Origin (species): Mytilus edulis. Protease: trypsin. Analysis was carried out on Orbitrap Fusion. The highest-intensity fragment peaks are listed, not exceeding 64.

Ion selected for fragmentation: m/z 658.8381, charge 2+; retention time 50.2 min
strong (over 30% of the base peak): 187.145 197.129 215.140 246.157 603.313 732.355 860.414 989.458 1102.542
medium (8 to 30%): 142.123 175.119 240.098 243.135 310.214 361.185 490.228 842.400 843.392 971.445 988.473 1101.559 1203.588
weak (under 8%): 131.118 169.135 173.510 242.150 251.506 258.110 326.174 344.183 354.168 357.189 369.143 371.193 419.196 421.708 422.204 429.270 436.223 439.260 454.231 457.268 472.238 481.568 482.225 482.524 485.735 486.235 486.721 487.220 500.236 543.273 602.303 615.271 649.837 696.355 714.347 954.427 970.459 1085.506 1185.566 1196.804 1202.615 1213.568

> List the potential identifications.
ITIQ(deam)QELEDAR (confidence 99%)

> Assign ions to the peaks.
ion	m/z
y1	175.119
y2	246.157
y3	361.185
y4	490.228
y5	603.313
y6	732.355
y7	860.414
y8	989.458
y9	1102.542
y10	1203.588
y10++	602.303
b2	215.140
b4	457.268
y6-H2O	714.347
y7-H2O	842.400
y7-NH3	843.392
y7-H2O++	421.708
y8-H2O	971.445
y8-NH3++	486.721
y9-NH3	1085.506
b2-H2O	197.129
b3-H2O	310.214
b4-H2O	439.260
b6-H2O	696.355
a2	187.145
a4	429.270
p-H2O++	649.837
int(IQ(deam))	243.135
int(Q(deam)Q)	258.110
int(TIQ(deam)-H2O)	326.174
int(TIQ(deam))	344.183
int(IQ(deam)Q)	371.193
int(IQ(deam)QE)	500.236

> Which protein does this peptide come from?
Paramyosin (MEDL_24660, A0A8S3RM96), residues 606 to 616.

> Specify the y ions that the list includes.
y1, y2, y3, y4, y5, y6, y7, y8, y9 and y10.